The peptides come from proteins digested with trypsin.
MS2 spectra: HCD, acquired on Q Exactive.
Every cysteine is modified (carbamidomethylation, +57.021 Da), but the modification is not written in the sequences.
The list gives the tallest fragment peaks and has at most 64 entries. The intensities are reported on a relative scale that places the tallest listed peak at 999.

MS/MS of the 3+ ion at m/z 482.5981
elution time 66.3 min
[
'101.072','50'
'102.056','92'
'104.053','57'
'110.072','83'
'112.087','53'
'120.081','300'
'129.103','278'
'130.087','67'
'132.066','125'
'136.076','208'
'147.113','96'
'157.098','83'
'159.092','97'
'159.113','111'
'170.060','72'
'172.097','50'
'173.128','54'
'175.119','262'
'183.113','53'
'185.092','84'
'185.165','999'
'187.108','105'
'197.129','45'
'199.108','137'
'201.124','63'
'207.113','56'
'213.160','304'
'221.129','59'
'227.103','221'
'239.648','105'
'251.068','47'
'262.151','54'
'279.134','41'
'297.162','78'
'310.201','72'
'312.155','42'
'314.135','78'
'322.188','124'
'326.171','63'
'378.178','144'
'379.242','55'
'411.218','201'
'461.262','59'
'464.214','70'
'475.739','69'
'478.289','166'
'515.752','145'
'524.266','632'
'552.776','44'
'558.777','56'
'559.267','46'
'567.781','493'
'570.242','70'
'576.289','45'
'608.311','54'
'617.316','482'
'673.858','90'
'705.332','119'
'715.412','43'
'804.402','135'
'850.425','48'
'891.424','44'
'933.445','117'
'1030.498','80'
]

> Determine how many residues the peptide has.
12 residues.

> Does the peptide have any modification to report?
Nope.

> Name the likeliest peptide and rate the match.
VIVSPEVEDRFR (99%)

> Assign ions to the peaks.
175.12  y1
322.19  y2
478.29  y3
239.65  y3 2+
297.16  y4 2+
411.22  y6 2+
475.74  y7 2+
524.27  y8 2+
567.78  y9 2+
617.32  y10 2+
673.86  y11 2+
213.16  b2
461.26  y3-NH3
576.29  y4-NH3
705.33  y5-NH3
804.40  y6-NH3
933.45  y7-NH3
1030.50  y8-NH3
515.75  y8-NH3 2+
558.78  y9-H2O 2+
559.27  y9-NH3 2+
608.31  y10-H2O 2+
185.17  a2
157.10  internal SP-CO
159.11  internal VS-CO
185.09  internal SP
187.11  internal VS
199.11  internal PE-CO
227.10  internal PE
314.14  internal SPE
326.17  internal PEV
570.24  internal PEVED
102.06  imm(E)
112.09  imm(R-NH3)
120.08  imm(F)

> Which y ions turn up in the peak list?
y1, y2, y3, y4, y6, y7, y8, y9, y10 and y11.

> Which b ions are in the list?
b2.

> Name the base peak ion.
The peak at m/z 185.165 is a2: the first 2 residues (VI), charge 1+, minus CO.